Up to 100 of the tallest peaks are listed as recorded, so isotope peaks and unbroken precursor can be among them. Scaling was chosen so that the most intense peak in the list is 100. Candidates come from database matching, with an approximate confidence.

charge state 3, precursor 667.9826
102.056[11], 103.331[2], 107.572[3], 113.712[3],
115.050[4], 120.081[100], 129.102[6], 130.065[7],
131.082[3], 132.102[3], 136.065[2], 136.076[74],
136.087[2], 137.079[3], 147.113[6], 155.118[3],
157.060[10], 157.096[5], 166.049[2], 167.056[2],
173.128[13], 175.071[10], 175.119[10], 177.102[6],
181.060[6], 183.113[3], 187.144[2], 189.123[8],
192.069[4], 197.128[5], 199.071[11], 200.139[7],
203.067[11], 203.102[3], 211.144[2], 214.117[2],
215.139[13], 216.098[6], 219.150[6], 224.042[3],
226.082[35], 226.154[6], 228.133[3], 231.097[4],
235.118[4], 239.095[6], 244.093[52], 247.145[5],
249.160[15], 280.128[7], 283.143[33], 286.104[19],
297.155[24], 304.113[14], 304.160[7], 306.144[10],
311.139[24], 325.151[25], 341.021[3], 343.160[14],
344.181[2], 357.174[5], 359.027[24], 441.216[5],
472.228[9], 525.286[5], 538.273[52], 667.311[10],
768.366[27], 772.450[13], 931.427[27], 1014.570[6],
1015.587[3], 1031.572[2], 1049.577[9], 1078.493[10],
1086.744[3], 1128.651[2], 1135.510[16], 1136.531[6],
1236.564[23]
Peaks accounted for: [(175.119, "y1 +R"), (304.160, "y2 +E"), (441.216, "y3 +H"), (538.273, "y4 +P"), (768.366, "y6 +TE"), (931.427, "y7 +Y"), (1078.493, "y8 +F"), (1135.510, "y9 +G"), (1236.564, "y10 +T"), (244.093, "b2 +EN"), (343.160, "b3 +V"), (226.082, "b2-H2O"), (325.151, "b3-H2O"), (102.056, "a1"), (216.098, "a2"), (187.144, "int. LT-CO"), (197.128, "int. LT-H2O"), (203.102, "int. TE-CO"), (214.117, "int. NV"), (215.139, "int. LT"), (219.150, "int. VF-CO"), (231.097, "int. TE"), (235.118, "int. PH"), (247.145, "int. VF"), (283.143, "int. FY-CO"), (306.144, "int. TGF"), (311.139, "int. FY"), (120.081, "imm F"), (136.076, "imm Y"), (137.079, "imm Y isotope")]
Interpretation: ENVFYLTGFYTEPHER (99%)
Formula: C93H128N22O28; Calculated mass: 2000.9268 Da; Mass error: -0.4 ppm; Matched intensity: 64%; Backbone bonds with an ion: 11 of 15; Source protein: Putative dipeptidase YkvY (ykvY, O31689); Protein positions: 25-40; Species: Bacillus subtilis

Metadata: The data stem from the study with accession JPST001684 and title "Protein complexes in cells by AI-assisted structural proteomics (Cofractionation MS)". Source species: Bacillus subtilis subsp. subtilis str. 168. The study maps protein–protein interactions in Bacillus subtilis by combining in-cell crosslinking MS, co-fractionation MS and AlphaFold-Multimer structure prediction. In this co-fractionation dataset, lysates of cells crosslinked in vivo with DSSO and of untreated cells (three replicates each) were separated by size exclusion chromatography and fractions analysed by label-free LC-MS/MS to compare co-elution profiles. The sample: strain: 168. The proteins had been digested by trypsin. The instrument used was Q Exactive.